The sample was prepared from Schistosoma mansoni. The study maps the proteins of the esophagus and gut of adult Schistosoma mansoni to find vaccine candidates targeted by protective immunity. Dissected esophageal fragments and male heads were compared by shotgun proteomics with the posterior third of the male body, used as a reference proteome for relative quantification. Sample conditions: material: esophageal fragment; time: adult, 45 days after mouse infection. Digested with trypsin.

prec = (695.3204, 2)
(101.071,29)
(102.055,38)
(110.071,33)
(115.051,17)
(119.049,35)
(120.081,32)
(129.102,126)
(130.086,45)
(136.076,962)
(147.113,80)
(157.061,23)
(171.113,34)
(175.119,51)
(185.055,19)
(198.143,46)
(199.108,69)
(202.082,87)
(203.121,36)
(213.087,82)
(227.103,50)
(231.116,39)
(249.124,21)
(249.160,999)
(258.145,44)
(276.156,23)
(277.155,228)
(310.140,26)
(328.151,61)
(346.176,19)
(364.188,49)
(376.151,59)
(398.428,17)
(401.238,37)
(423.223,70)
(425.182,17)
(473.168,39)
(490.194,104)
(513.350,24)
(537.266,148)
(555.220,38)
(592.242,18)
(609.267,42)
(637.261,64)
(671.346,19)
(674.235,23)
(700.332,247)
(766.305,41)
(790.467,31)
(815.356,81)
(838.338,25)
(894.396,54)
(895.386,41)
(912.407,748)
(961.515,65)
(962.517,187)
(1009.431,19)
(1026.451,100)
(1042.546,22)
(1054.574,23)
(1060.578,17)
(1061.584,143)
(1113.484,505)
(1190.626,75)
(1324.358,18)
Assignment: YISNPDYNFEK 0.99
Elemental formula: C64H88N14O21
Theoretical neutral mass: 1388.6248 Da
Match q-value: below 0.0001
Observed mass: 1388.626 Da
Residues the ladder does not order: Y1-I2
Peak identities: 249.160 = a2, 136.076 = imm. Y, 912.407 = y7, 1113.484 = y9, 700.332 = y5, 277.155 = b2, 537.266 = y4, 129.102 = y1-H2O, 490.194 = internal NPDY, 1026.451 = y8, 202.082 = internal SN, 213.087 = internal PD, 815.356 = y6, 147.113 = y1, 423.223 = y3, 637.261 = internal PDYNF, 376.151 = internal PDY, 894.396 = y7-H2O, 364.188 = b3, 130.086 = y1-NH3, 258.145 = y2-H2O, 766.305 = internal PDYNFE, 895.386 = y7-NH3, 102.055 = imm. E, 120.081 = imm. F, 276.156 = y2, 1009.431 = y8-NH3, 346.176 = b3-H2O, 425.182 = internal YNF